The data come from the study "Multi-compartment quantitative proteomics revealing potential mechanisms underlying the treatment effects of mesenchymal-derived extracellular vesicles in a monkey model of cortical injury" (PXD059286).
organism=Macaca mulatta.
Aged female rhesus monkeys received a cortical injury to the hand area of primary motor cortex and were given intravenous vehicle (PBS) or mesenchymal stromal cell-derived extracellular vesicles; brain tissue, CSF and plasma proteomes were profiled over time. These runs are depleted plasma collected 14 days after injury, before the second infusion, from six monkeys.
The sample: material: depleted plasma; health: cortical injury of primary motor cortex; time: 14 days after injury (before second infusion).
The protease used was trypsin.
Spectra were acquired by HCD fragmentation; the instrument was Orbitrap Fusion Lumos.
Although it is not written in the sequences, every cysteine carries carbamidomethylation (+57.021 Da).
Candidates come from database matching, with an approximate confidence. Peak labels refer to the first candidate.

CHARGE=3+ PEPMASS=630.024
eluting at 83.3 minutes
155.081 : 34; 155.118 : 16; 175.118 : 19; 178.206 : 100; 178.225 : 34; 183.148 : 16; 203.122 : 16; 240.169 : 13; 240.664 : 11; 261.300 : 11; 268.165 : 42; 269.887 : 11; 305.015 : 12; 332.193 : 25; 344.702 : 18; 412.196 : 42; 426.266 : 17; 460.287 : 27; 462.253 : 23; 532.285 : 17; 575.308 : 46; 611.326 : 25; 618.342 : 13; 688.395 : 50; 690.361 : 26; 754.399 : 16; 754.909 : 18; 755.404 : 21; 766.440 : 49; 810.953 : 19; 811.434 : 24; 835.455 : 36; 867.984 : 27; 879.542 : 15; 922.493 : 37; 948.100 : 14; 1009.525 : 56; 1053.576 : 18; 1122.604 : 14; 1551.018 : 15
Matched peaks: 332.193 is y3 +GQK, 460.287 is y4 +K, 575.308 is y5 +D, 688.395 is y6 +I, 344.702 is y6 2+, 835.455 is y7 +F, 922.493 is y8 +S, 1009.525 is y9 +S, 1122.604 is y10 +L, 690.361 is y12 2+ +QE, 754.399 is y13 2+ +K, 810.953 is y14 2+ +L, 155.081 is b2 +GP, 268.165 is b3 +L, 766.440 is b7, 879.542 is b8 +L, 1053.576 is b10 +SS, 240.169 is a3
Possible identities:
* GPLLKQELSSFIDKGQK: 0.99
Modified residues: none
Molecular formula: C85H142N22O26
Backbone bonds with an ion: 12 of 16
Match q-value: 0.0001
From protein: Vitamin D-binding protein (GC, F6WR51)
Taxon: Macaca mulatta
Measured neutral mass: 1887.050 Da